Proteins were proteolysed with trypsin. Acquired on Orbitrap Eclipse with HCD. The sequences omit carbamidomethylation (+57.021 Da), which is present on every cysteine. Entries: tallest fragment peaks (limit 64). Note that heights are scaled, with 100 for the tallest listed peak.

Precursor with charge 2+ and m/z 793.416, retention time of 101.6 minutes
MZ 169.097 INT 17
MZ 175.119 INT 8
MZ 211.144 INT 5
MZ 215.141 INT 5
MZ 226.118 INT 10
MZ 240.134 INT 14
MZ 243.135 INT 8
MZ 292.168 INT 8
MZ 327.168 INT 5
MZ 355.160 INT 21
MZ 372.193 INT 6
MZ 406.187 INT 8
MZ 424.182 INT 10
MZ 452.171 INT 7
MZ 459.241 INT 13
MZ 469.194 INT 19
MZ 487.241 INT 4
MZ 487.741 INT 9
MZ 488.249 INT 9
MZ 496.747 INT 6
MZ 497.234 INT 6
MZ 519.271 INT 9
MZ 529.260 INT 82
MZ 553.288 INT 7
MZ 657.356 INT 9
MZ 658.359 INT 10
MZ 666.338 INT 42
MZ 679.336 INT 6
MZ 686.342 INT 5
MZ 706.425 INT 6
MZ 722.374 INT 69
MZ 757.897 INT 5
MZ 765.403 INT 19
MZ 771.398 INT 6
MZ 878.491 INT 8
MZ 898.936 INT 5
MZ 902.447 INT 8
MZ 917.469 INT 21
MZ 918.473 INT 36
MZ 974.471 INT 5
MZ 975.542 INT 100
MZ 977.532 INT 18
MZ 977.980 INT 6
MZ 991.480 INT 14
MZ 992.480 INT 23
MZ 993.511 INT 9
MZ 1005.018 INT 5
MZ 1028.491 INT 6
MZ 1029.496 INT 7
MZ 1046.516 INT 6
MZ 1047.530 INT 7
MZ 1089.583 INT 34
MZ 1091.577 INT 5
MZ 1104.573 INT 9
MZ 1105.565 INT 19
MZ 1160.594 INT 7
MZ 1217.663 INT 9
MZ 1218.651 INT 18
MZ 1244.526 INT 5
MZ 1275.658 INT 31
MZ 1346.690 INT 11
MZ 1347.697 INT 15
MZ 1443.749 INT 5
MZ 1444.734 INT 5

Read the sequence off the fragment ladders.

For the precursor at m/z 793.416 in charge state 2+, the neutral mass is 1584.817 Da.

Stepping through the y ions from the C-terminus, beginning from water plus a proton (19.018):
y1 175.119: +156.101 = R
y3 406.187: +231.068 = perhaps A + C(+57.02) (order unknown)
y4 519.271: +113.084 = L/I
y5 666.338: +147.067 = F
y6 765.403: +99.065 = V
y7 878.491: +113.088 = L/I
y8 975.542: +97.051 = P
y9 1089.583: +114.041 = N
y 1275.658: +186.075 = perhaps W, or A + D, or E + G (order unknown)
y 1346.690: +71.032 = A
y 1443.749: +97.059 = P
Spacing between the final y ion and MH+: 142.08 = maybe A + A

Starting from a proton (1.007), the b series reads from the N-terminus:
b 240.134: +239.127 = an unread stretch
b 497.234: +257.100 = perhaps A + W, or C(+57.02) + P, or E + Q (order unknown)

Combined: [142.08]PA[186.075]NPLVFL[231.068]R. These steps give only the mass of each gap. L is written for L/I.

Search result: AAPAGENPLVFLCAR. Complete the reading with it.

142.08 Da is AA, whose residues add up to 142.074.
186.075 Da is GE, whose residues add up to 186.064.
231.068 Da is C(+57.02)A, whose residues add up to 231.068.
The whole peptide comes to 1584.808 Da, against 1584.817 measured.

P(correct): 90%
Annotation: 169.10 = internal AP | 175.12 = y1 | 211.14 = internal PL | 226.12 = internal PAG | 240.13 = b3 | 355.16 = internal PAGE | 406.19 = y3 | 497.23 = b6 | 519.27 = y4 | 666.34 = y5 | 722.37 = y13^2 | 757.90 = y14^2 | 765.40 = y6 | 878.49 = y7 | 975.54 = y8 | 1089.58 = y9 | 1275.66 = y11 | 1346.69 = y12 | 1347.70 = y12 iso1 | 1443.75 = y13
Apparently also in the isolation window: GADKVNTFSALLLEPYKPPSTQ, charge 3, m/z 792.75; its peaks: 529.26 = y5 | 657.36 = y6 | 686.34 = b7 | 917.47 = y8 | 991.48 = b10 | 1046.52 = y9 | 1104.57 = b11